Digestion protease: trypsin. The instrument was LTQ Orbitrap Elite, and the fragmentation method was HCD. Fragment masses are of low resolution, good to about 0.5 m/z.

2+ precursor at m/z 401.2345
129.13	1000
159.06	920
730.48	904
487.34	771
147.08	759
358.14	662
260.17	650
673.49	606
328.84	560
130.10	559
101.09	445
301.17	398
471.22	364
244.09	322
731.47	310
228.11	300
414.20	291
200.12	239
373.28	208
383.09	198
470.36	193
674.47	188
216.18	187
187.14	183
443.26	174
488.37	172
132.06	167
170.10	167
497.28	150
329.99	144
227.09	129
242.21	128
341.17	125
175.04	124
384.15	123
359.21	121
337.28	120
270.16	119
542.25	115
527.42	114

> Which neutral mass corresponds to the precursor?
The calculation (m/z − 1.00728) × 2 returns 800.454 Da.

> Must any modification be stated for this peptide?
No modification to report.

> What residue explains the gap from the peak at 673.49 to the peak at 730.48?
That is a gap of 56.99, so it matches glycine (G) (residue mass 57.02).

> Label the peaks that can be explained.
mz,ion
147.08,y(1)
260.17,y(2)
373.28,y(3)
487.34,y(4)
244.09,y(4)^2
673.49,y(5)
337.28,y(5)^2
730.48,y(6)
129.13,b(2)
542.25,b(5)
242.21,y(2)-H2O
470.36,y(4)-NH3
101.09,a(2)
159.06,imm(W)
488.37,y(4) 13C
674.47,y(5) 13C
731.47,y(6) 13C

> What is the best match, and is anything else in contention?
AGWNIIK
Estimated confidence: 99%

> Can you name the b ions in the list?
b2 and b5.

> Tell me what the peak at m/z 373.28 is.
That's y(3) at m/z 373.28, in other words the last 3 residues (IIK), charge 1+.

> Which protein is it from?
Uncharacterized protein (Ccel_3122, B8I087, Ruminiclostridium cellulolyticum), residues 125 to 131.